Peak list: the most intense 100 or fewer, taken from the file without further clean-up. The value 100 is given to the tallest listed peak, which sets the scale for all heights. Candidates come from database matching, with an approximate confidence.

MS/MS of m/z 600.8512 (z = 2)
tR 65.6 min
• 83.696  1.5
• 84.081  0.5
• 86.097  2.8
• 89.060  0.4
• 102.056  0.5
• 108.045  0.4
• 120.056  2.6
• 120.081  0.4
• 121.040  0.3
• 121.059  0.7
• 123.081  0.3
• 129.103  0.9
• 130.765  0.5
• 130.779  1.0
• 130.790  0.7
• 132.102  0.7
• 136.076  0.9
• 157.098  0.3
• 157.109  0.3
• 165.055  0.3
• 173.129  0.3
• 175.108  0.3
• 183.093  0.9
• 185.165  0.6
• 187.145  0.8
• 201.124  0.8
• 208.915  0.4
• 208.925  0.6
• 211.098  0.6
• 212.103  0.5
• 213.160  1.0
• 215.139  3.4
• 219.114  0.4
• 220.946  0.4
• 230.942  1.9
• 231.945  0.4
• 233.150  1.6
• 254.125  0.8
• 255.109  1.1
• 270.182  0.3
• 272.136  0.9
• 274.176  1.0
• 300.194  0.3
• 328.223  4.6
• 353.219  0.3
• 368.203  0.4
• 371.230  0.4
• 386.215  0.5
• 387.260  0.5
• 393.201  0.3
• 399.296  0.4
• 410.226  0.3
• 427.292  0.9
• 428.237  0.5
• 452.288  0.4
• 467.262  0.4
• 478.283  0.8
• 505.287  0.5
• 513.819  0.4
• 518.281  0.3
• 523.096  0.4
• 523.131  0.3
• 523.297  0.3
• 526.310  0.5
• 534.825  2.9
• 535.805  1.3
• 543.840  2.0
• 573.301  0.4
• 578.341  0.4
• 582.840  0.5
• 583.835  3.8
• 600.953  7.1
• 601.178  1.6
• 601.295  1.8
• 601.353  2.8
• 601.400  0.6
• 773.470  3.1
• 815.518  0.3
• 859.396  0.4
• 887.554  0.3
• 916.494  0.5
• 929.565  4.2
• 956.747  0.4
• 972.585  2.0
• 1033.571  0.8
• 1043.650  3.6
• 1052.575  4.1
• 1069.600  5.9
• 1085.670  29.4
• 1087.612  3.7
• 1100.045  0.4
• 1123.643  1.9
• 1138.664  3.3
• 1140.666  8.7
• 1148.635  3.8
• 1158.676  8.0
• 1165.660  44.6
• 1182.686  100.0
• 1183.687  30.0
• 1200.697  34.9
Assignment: DRRWRVVTL
Probability: 0.99
Modified residues: none
Monoisotopic mass: 1199.6887 Da
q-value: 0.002
Taxon: Homo sapiens
Stretches of unproven order: W4-V7
Peak labels:
86.097 → immonium L/I
132.102 → y1
215.139 → y2-H2O
233.150 → y2
254.125 → b2-H2O
255.109 → b2-NH3
272.136 → b2
410.226 → b3-H2O
428.237 → b3
534.825 → y8-NH3^2+
773.470 → y6
929.565 → y7
1052.575 → b8-NH3
1069.600 → b8
1085.670 → y8
1200.697 → precursor

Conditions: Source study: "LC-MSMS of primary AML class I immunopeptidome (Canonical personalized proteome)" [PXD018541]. The sample was taken from Homo sapiens. Recorded for this sample: material: leukemic blasts; clinical group: acute myeloid leukemia; extract: MHC class I peptides. The peptides were not produced by a protease digestion step. Data were collected on Q Exactive HF.